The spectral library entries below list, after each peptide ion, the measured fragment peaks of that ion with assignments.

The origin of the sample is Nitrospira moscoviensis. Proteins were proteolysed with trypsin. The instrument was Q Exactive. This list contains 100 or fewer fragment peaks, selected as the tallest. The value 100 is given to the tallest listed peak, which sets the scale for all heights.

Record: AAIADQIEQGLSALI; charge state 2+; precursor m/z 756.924
110.0718 -- 32
112.0878 -- 9
114.0555 -- 9
115.0873 -- 18 a2
120.0814 -- 73
129.0660 -- 8
129.0930 -- 7
129.1027 -- 100
130.0504 -- 7
131.0820 -- 7
132.0662 -- 9
132.1022 -- 16 y1
136.0761 -- 46
141.0552 -- 8
141.0660 -- 10
141.1028 -- 9
143.0820 -- 14 b2
143.1185 -- 18
145.0499 -- 11
147.1133 -- 9
155.0705 -- 36
155.0817 -- 8
157.1338 -- 28
159.0773 -- 15
159.0924 -- 17
160.0609 -- 7
169.0973 -- 13
171.1134 -- 12
173.1287 -- 9
175.1189 -- 24
183.1130 -- 15
183.1503 -- 15
185.1291 -- 31
185.1905 -- 8
187.0715 -- 10
187.1450 -- 10
197.1290 -- 9
199.1084 -- 7
199.1812 -- 16
200.1029 -- 9
200.1405 -- 8
201.0882 -- 9
201.1241 -- 14
211.1443 -- 19
215.1391 -- 9
226.1194 -- 11
228.1359 -- 8
228.1714 -- 7 a3
230.2486 -- 13
240.1344 -- 33 int GLS-H2O
242.1501 -- 13
244.0931 -- 13
245.1282 -- 30
245.1867 -- 49 y2
254.1516 -- 9 int LSA-H2O
256.1663 -- 52 b3
258.1099 -- 18
258.1457 -- 7 int GLS
272.1617 -- 12 int LSA
283.1416 -- 7
297.1208 -- 10
297.1808 -- 8
299.1732 -- 8 int QGL
299.2092 -- 9 a4
300.1581 -- 8 int IAD
311.1715 -- 7
315.1299 -- 21 int ADQ
327.2019 -- 24 b4
329.1825 -- 10 int GLSA
351.1664 -- 8
367.1973 -- 7
368.1925 -- 9
369.1406 -- 12
369.1822 -- 7
371.1927 -- 12 int QIE
383.1923 -- 8
396.2256 -- 7
410.2043 -- 7
428.2145 -- 18 int IADQ
442.2305 -- 12 b5
457.2014 -- 10
480.2118 -- 8
482.2256 -- 7
497.2352 -- 12
499.2520 -- 16 int QIEQ
541.3073 -- 7
552.2767 -- 12 b6-H2O
568.2744 -- 10
570.2884 -- 31 b6
683.3734 -- 31 b7
699.3299 -- 8
742.3440 -- 7
812.4057 -- 13
855.4083 -- 10
924.4445 -- 8
940.4730 -- 12 b9
980.4753 -- 9 b10-NH3
997.4890 -- 29 b10
998.4792 -- 11
1013.6505 -- 7
Estimated probability: 90%

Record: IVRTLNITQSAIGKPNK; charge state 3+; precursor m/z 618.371
128.1286 -- 3
129.1027 -- 100 y1-H2O
130.0865 -- 19 y1-NH3
131.0816 -- 5 y2++
136.0759 -- 26
141.1024 -- 5
143.1183 -- 29 int IG-CO
147.1129 -- 29 y1
157.1337 -- 10
168.3588 -- 4
171.0997 -- 4
171.1132 -- 62 int IG
181.0615 -- 4
184.4666 -- 4
185.0918 -- 6
185.1652 -- 31 a2
186.1240 -- 44 int GK
187.1438 -- 7 int TL-CO
193.0973 -- 15
198.0878 -- 6 int QS-H2O
200.1394 -- 7 int LN-CO
209.0414 -- 4
212.1029 -- 12 int PN
213.1600 -- 9 b2
215.1389 -- 7 int TL
216.0990 -- 6 int QS
216.1351 -- 3
225.1602 -- 16
226.1200 -- 5
226.1555 -- 5 int KP
228.1350 -- 9 int LN
230.1141 -- 16 int TQ
235.1092 -- 3
242.1511 -- 4 int AIG
244.1291 -- 4 y2-NH3
244.1671 -- 6
261.1564 -- 13 y2
270.1815 -- 24
275.0495 -- 5
278.1544 -- 7
278.2037 -- 4
287.1362 -- 6 int QSA
299.1395 -- 7
299.1748 -- 7
299.2085 -- 8 int IGK
311.1741 -- 6
317.1460 -- 5 int TQS
323.1713 -- 5
327.2039 -- 5
340.1987 -- 4 y3-H2O
341.1844 -- 8 y3-NH3
347.1753 -- 5
349.2231 -- 9 b6++
355.1981 -- 4
358.2097 -- 63 y3
359.1625 -- 3
369.2604 -- 5 b3
392.1964 -- 10
447.2819 -- 8 b8-H2O++
456.2857 -- 5 b8++
457.2818 -- 5
463.2684 -- 5
470.3095 -- 8 b4
486.3044 -- 5 y4
502.2768 -- 6
543.3265 -- 26 y5
554.2948 -- 7
555.3270 -- 5 b10-NH3++
576.3232 -- 7
583.3959 -- 13 b5
598.2822 -- 4
625.8096 -- 8
655.3925 -- 8
656.4046 -- 29 y6
681.3986 -- 4
687.2901 -- 4
697.4371 -- 79 b6
713.3809 -- 7
727.4503 -- 14 y7
735.8536 -- 13
782.5243 -- 23 a7
792.3889 -- 5
793.3443 -- 6
810.5192 -- 31 b7
814.4769 -- 29 y8
867.5524 -- 8
893.5636 -- 12 b8-H2O
911.5757 -- 18 b8
924.5071 -- 5
925.5156 -- 12 y9-NH3
942.5352 -- 9 y9
973.4797 -- 6
978.5043 -- 8
1043.5842 -- 6 y10
1477.9076 -- 4
Estimated probability: 99%

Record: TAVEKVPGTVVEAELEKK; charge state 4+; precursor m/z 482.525
136.0762 -- 10
143.1182 -- 13 int AV-CO
144.0809 -- 5
145.0975 -- 100 a2
147.1132 -- 19 y1
155.0817 -- 14 b2-H2O
157.0973 -- 8
171.1132 -- 5 int AV
171.1493 -- 8
173.0925 -- 49 b2
173.1283 -- 8 int TV-CO
183.0768 -- 3 int EA-H2O
183.1129 -- 5 int TV-H2O
183.1493 -- 4
186.1239 -- 3
187.1445 -- 11
197.1295 -- 6 int VP
201.0872 -- 8 int EA
201.1238 -- 26 int TV
204.1348 -- 12
212.1035 -- 4
215.1398 -- 5 int EL-CO
222.1241 -- 4
225.1602 -- 4
227.1401 -- 3
229.1185 -- 16 int VE
233.1653 -- 5
235.1197 -- 4
238.1187 -- 10 int PGT-H2O
240.1347 -- 38 int EK-H2O
243.1347 -- 8 int EL
253.1673 -- 3
256.1293 -- 16 int PGT
257.1982 -- 5 y2-H2O
258.1453 -- 14 int EK
270.1797 -- 6
272.1602 -- 6 b3
275.2085 -- 28 y2
300.1564 -- 4 int AVE
309.1319 -- 6
309.1926 -- 6
312.1205 -- 4 int EAE-H2O
314.1760 -- 4
327.2039 -- 7
330.1295 -- 7 int EAE
337.1891 -- 9
339.2038 -- 8 int VEK-H2O
355.1983 -- 16 int VPGT
357.2143 -- 14 int VEK
360.2261 -- 4
382.7392 -- 4
386.2408 -- 9 y3-H2O
401.2044 -- 5 b4
404.2506 -- 9 y3
414.7277 -- 7 y7-H2O++
426.2723 -- 4
428.2877 -- 4
436.2574 -- 4
438.2723 -- 7
443.2153 -- 5 int EAEL
454.2677 -- 8 int EKVP
456.2837 -- 13 int VEKV
488.2849 -- 4
508.3019 -- 6
517.3356 -- 17 y4
527.3237 -- 5
529.3049 -- 4 b5
545.3068 -- 14
546.3089 -- 19
572.2588 -- 4
582.3640 -- 4
583.2982 -- 5
594.3265 -- 7 b17+++
610.3538 -- 4 b6-H2O
612.3351 -- 8
628.3687 -- 12 b6
641.3515 -- 5 b13++
646.3799 -- 13 y5
650.3627 -- 10 y12++
650.8644 -- 10 y12++ 13C
692.3759 -- 8
693.3823 -- 29
711.4067 -- 11
717.4160 -- 27 y6
764.4351 -- 5 b8-H2O
782.4431 -- 7 b8
792.4631 -- 4
806.4626 -- 5
810.4758 -- 8
828.4467 -- 11 y7-H2O
846.4592 -- 36 y7
863.4816 -- 14
865.4810 -- 4 b9-H2O
881.5106 -- 4
883.4846 -- 5 b9
900.5024 -- 4
945.5259 -- 25 y8
982.5574 -- 4 b10
1044.6034 -- 5 y9
1299.7095 -- 5 y12
Estimated probability: 99%

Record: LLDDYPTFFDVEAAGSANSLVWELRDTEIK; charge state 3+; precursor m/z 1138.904
249.1600 -- 18
251.1028 -- 30
260.1973 -- 53 y2
261.1256 -- 11
267.1505 -- 11
277.1552 -- 14
279.0975 -- 21
284.1966 -- 16
300.1559 -- 12 int VEA
317.2237 -- 45
328.1667 -- 39 int PTF-H2O
342.2050 -- 39 b3
344.1450 -- 92 int LDD
345.2178 -- 34
346.1763 -- 24 int PTF
392.1826 -- 14
394.1251 -- 100 int DDY
410.1737 -- 25
411.2266 -- 11
412.2116 -- 12
415.1877 -- 13
457.2306 -- 82 b4
461.2018 -- 16
465.2495 -- 24
479.2162 -- 41
489.1966 -- 10
490.2886 -- 32 y4
493.2474 -- 22 int PTFF
507.2107 -- 54 int LDDY
511.2184 -- 12 int TFFD
533.2976 -- 14
544.2514 -- 17
562.2639 -- 14
574.2961 -- 10
575.2745 -- 26
590.2659 -- 25
592.2982 -- 56 a5
605.3036 -- 11 y5
608.2741 -- 96 int PTFFD
620.2881 -- 16 b5
707.3465 -- 22
761.4182 -- 16 y6
794.4547 -- 15
808.3821 -- 14
836.3815 -- 32
874.4954 -- 38 y7
883.4750 -- 14
900.4669 -- 11 y16-H2O++
907.4238 -- 17
908.4188 -- 21
909.4714 -- 12 y16++
930.4470 -- 17
945.9993 -- 13
978.4485 -- 12
980.5037 -- 23 y18++
1003.5485 -- 38 y8
1029.5146 -- 10
1037.5414 -- 11
1043.5068 -- 11
1045.0306 -- 11 y19++
1045.5363 -- 18 y19++ 13C
1061.5392 -- 11
1094.5579 -- 20 y20++
1097.5461 -- 10
1143.5850 -- 15 y21-NH3++
1152.0940 -- 11 y21++
1152.5803 -- 26
1189.6190 -- 81 y9
1225.6141 -- 19 y22++
1270.6830 -- 11 y10-H2O
1288.6846 -- 32 y10
1299.6497 -- 12
1349.7040 -- 13
1351.1606 -- 13
1389.6874 -- 18 y25-NH3++
1398.1938 -- 29 y25++
1398.7046 -- 56 y25++ 13C
1402.7748 -- 15
1442.7545 -- 12
1444.7301 -- 16
1481.8800 -- 37
1483.8517 -- 12
1488.7935 -- 29 y12
1507.7452 -- 15
1602.8480 -- 26 y13
1604.8875 -- 16
1673.8757 -- 25 y14
1760.9105 -- 18 y15
1761.9381 -- 20
1814.8770 -- 13
1817.9456 -- 78 y16
1888.9596 -- 39 y17
1960.0311 -- 48 y18
1961.0017 -- 45
2072.0525 -- 13 y19-NH3
2089.0364 -- 33 y19
2188.0981 -- 12 y20
2304.1382 -- 16
2305.0857 -- 15
2451.1707 -- 12
Estimated probability: 99%

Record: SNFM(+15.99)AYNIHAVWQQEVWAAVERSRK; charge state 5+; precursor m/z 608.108
214.0876 -- 12
215.1396 -- 9
217.1439 -- 5
218.1510 -- 4
221.0860 -- 4
221.1387 -- 5
225.0434 -- 9
233.1658 -- 18
239.0950 -- 11
240.0985 -- 14
241.0813 -- 7
242.1499 -- 6 int AAV
244.1664 -- 8
251.1512 -- 5
258.1062 -- 5
260.1983 -- 6
261.1627 -- 9
286.1557 -- 5
295.1102 -- 8
298.1191 -- 6
299.0620 -- 7
299.1682 -- 5
308.1722 -- 4 int HAV
315.1467 -- 8
321.1320 -- 6
328.1517 -- 16
349.1513 -- 16 b3
352.1171 -- 5
357.1793 -- 5 int QEV
387.1671 -- 5
390.2487 -- 5 y3
394.7232 -- 14
423.2523 -- 12 y7++
428.2239 -- 4
458.7712 -- 28 y8++
485.3101 -- 27
487.7635 -- 45
496.1899 -- 6 b4
507.9206 -- 4
518.2656 -- 4
535.3038 -- 5
537.2980 -- 30
543.2972 -- 5 y9-NH3++
547.7442 -- 5 b9++
550.2001 -- 5 b5-NH3
551.8108 -- 100 y9++
551.8950 -- 5
555.3403 -- 6
559.3109 -- 5
571.3093 -- 4
583.2634 -- 8 b10++
588.3730 -- 5
592.8289 -- 7 y10-NH3++
598.3946 -- 8
599.2971 -- 5
601.3460 -- 55 y10++
603.3704 -- 7
617.3224 -- 4
624.3004 -- 4
657.3592 -- 9 y11-NH3++
664.6248 -- 5
665.8638 -- 38 y11++
687.9787 -- 5
688.4520 -- 5
690.0302 -- 5
698.3720 -- 6
700.3755 -- 4
705.3711 -- 8
712.3775 -- 6
721.3806 -- 12 y12-NH3++
729.4009 -- 5
729.8928 -- 14 y12++
730.3975 -- 17 y12++ 13C
757.4248 -- 4 y6-NH3
761.3813 -- 6
769.4025 -- 7
776.9033 -- 5
777.4066 -- 5
785.9184 -- 4
786.5201 -- 5
787.5220 -- 13
787.7454 -- 6
788.4035 -- 6
789.4180 -- 5
824.4356 -- 4
828.4665 -- 7 y7-NH3
831.4549 -- 5
832.4449 -- 5
866.4501 -- 4
886.5814 -- 6
899.4994 -- 8 y8-NH3
916.4379 -- 5
939.4615 -- 5
954.5737 -- 13
955.5562 -- 4
972.5154 -- 6
1015.6205 -- 5
1029.5521 -- 9
1083.5410 -- 4
1264.5857 -- 10 b11
Estimated probability: 99%

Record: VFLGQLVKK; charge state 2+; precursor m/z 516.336
72.0150 -- 9
72.0194 -- 4
72.0817 -- 99 imm(V)
74.0609 -- 7
84.0452 -- 9 imm(Q-NH3)
84.0816 -- 46 imm(K-NH3)
84.0863 -- 3
86.0972 -- 95 imm(L/I)
87.0562 -- 3
88.0403 -- 4
101.0715 -- 8 imm(Q)
102.0556 -- 2
104.0537 -- 7
110.0718 -- 16
112.0761 -- 9
112.0873 -- 3
115.0871 -- 4
116.0714 -- 2
120.0812 -- 100 imm(F)
123.0809 -- 11
127.0873 -- 4
129.0667 -- 3
129.1026 -- 74 y1-H2O
129.1324 -- 2
130.0868 -- 12 y1-NH3
130.0967 -- 2
136.0761 -- 23
138.0552 -- 10
139.0876 -- 2
143.0821 -- 3
143.1185 -- 5 int LG-CO
144.0811 -- 3
145.0978 -- 3
147.1129 -- 16 y1
155.0820 -- 5
157.1093 -- 2
157.1337 -- 13
158.0926 -- 3 int GQ-CO
159.0920 -- 4
165.0917 -- 4
169.0978 -- 3
171.1130 -- 3 int LG
173.0935 -- 4
173.1294 -- 3
175.1196 -- 21
183.1501 -- 3
185.1294 -- 6
185.1654 -- 3
186.0883 -- 6 int GQ
187.1447 -- 4
189.0874 -- 2
197.1292 -- 3
201.1230 -- 3
203.0852 -- 3
215.1397 -- 4
219.1495 -- 91 a2
226.1194 -- 4
228.1714 -- 6 int VK
230.0772 -- 13
230.1506 -- 2
233.1648 -- 17 int FL-CO
235.1452 -- 4
239.0927 -- 2
244.1301 -- 3
244.1678 -- 4
247.1443 -- 40 b2
257.1978 -- 5 y2-H2O
261.1598 -- 6 int FL
269.1368 -- 14
271.1770 -- 3
275.2079 -- 20 y2
281.1005 -- 3
284.1414 -- 3
294.9907 -- 4
299.1412 -- 4
299.1718 -- 34 int LGQ
341.2179 -- 4 int QLV
353.2185 -- 3
370.2468 -- 3
374.2774 -- 10 y3
384.2608 -- 3
393.2655 -- 3 y7++
395.2291 -- 3
398.2402 -- 6 int GQLV
412.2567 -- 10 int LGQL
466.3055 -- 4
466.7973 -- 4 y8++
487.3607 -- 7 y4
511.3217 -- 5
561.3353 -- 5
613.3674 -- 2
615.3406 -- 3
616.3467 -- 7
627.3340 -- 3
672.4419 -- 33 y6
687.3790 -- 3
690.3773 -- 5
785.5244 -- 28 y7
846.4620 -- 5
932.5820 -- 7
Estimated probability: 99%